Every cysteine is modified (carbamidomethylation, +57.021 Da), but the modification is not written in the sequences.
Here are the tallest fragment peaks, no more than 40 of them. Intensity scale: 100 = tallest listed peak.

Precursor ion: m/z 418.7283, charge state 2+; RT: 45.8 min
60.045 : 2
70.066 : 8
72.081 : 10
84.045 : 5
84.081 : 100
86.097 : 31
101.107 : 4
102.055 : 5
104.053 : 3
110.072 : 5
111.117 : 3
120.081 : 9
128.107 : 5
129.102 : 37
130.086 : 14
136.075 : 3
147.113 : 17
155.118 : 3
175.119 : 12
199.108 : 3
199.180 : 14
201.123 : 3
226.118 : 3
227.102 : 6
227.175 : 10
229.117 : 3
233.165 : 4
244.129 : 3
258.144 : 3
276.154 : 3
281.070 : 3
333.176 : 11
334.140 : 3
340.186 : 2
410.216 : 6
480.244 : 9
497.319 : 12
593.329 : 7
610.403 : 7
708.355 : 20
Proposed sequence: KDLFGEK (prob. 99%)
Modifications: none | Formula: C38H61N9O12 | Intensity explained: 73% | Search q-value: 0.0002 | Protein: Guanine nucleotide-binding protein G(o) subunit alpha (Gnao1, P18872) | Protein's organism: Mus musculus | Observed mass: 835.442 Da | Stretches of unproven order: none
Fragment matches: 84.045 = E-H2O immonium, 84.081 = K-NH3 immonium, 86.097 = L/I immonium, 101.107 = a1, 102.055 = E immonium, 120.081 = F immonium, 129.102 = y1-H2O, 130.086 = y1-NH3, 147.113 = y1, 226.118 = b2-H2O, 227.102 = b2-NH3, 244.129 = b2, 258.144 = y2-H2O, 276.154 = y2, 333.176 = y3, 334.140 = internal-FGE, 340.186 = b3-NH3, 410.216 = parent-NH3++, 480.244 = y4, 593.329 = y5, 708.355 = y6

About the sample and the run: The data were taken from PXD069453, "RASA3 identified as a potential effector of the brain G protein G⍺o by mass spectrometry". Derived from Mus musculus. Enzyme: trypsin. Mass spectrometer Q Exactive Plus, fragmentation HCD.